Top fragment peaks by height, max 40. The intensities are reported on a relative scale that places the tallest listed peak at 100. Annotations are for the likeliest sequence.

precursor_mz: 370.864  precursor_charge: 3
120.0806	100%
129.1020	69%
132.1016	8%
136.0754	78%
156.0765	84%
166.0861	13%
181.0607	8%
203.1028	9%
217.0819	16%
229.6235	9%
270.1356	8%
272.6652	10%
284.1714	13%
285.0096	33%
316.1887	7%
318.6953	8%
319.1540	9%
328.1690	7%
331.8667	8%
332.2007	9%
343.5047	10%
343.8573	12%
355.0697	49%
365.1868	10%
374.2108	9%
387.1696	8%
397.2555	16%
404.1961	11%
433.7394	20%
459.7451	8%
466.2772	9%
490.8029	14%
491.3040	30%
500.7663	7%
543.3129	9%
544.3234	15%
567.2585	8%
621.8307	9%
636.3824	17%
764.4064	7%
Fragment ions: 120.0806 (imm. F), 136.0754 (imm. Y), 156.0765 (y1), 272.6652 (y4++), 284.1714 (y2), 365.1868 (prec-NH3+++), 387.1696 (b4-NH3), 397.2555 (y3), 404.1961 (b4), 544.3234 (y4), 567.2585 (b5), 764.4064 (y6)
First choice: KAM(+15.99)GYFLKH 99%
Intensity explained: 46%
Residues whose order the peaks leave open: K1-M3

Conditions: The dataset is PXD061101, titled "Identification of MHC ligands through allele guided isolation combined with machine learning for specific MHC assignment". The material is from Homo sapiens. W6/32 immunoprecipitation of MHC class I from CHAPS lysates, TFA elution, split onto C18 Sep-Pak with 5/20/35/50% ACN or sequential elution, C18 desalting; nanoLC (EASY-nLC 1200, C18-AQ, 44 min) on Orbitrap Exploris 480 / Q Exactive, DDA. Recorded for this sample: strain: LP-1; material: cell line MHC class I immunopeptides; extract: sequential acetonitrile elution (mix). The peptides were measured without protease digestion. Tandem mass spectra were obtained by HCD.